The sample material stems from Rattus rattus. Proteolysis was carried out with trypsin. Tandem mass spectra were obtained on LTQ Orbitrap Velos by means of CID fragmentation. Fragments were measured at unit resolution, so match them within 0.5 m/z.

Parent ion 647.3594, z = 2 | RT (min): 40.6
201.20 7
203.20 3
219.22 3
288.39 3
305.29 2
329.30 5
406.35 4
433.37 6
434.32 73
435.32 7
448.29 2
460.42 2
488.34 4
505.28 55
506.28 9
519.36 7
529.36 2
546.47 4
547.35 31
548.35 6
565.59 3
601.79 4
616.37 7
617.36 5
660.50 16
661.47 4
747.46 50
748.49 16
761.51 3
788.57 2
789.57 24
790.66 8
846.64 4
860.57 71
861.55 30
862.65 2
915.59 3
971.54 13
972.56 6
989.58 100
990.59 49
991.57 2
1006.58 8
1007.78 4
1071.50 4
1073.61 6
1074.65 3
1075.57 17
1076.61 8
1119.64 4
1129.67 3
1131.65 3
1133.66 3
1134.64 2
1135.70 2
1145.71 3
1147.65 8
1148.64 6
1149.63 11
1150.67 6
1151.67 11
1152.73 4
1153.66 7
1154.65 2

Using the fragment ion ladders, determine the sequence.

The precursor's neutral mass is 1292.704 Da, given m/z 647.3594 and charge 2+.

y ladder from the C-terminus, baseline water + proton = 19.018:
y2 288.39: +269.37 = possibly L/I + R
y3 448.29: +159.90 = C(+57.02)
y4 505.28: +56.99 = G
y6 747.46: +242.18 = possibly E + L/I, or N + Q
y7 860.57: +113.11 = L/I
From the last y ion up to MH+: 433.14 = E with the terminal +304.21

b series, read from the N-terminus, starting from a proton (1.007):
b1 434.32: +433.31 = E with the terminal +304.21
b2 547.35: +113.03 = L/I
b3 660.50: +113.15 = L/I
b4 789.57: +129.07 = E
b5 846.64: +57.07 = G
b6 1006.58: +159.94 = C(+57.02)
b7 1119.64: +113.06 = L/I
From the last b ion to the whole peptide (MH+, less water): 156.06 = R

Match = (itraq8)-EIIEGC(cam)IR, mass (calc.) = 1292.707 Da. The ladders do not distinguish L from I.

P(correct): 0.99
Annotation: 434.32: b1 | 860.57: y7 | 505.28: y4 | 747.46: y6 | 547.35: b2 | 861.55: y7 13C | 789.57: b4 | 748.49: y6 13C | 660.50: b3 | 506.28: y4 13C | 1006.58: b6 | 790.66: b4 13C | 519.36: a2 | 616.37: y5-H2O | 435.32: b1 13C | 548.35: b2 13C | 1119.64: b7 | 1007.78: b6 13C | 846.64: b5 | 661.47: b3 13C | 406.35: a1 | 488.34: y4-NH3 | 761.51: a4 | 288.39: y2 | 529.36: b2-H2O | 448.29: y3